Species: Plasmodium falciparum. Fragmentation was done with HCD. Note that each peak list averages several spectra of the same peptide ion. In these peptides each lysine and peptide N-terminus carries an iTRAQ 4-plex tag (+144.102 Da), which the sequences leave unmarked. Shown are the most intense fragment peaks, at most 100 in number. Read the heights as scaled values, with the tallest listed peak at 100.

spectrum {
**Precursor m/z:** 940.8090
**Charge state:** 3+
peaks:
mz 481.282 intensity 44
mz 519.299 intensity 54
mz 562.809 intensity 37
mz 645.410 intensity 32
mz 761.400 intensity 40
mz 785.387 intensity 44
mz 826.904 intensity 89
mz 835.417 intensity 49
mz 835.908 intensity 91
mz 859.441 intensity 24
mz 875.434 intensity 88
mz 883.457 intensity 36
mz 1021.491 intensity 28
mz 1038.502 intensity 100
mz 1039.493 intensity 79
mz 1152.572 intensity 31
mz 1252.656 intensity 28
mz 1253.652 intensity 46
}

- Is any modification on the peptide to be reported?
  No modifications to list.

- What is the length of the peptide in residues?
  It contains 20 residues.

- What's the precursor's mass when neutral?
  The expression (m/z − 1.00728) × 3 evaluates to 2819.405 Da.

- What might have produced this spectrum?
  KIDTTNYENSNTLYNNQNNK
Confidence: 0.99
Could also be: none found

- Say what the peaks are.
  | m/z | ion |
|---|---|
| 481.282 | b6^2 |
| 519.299 | y3 |
| 562.809 | b7^2 |
| 645.410 | b3 |
| 761.400 | y5 |
| 826.904 | b12-NH3^2 |
| 835.417 | b12^2 |
| 835.908 | b12^2 M+1 |
| 875.434 | y6 |
| 883.457 | b13-NH3^2 |
| 1021.491 | y7-NH3 |
| 1038.502 | y7 |
| 1039.493 | y7 M+1 |
| 1252.656 | y9 |
| 1253.652 | b8 |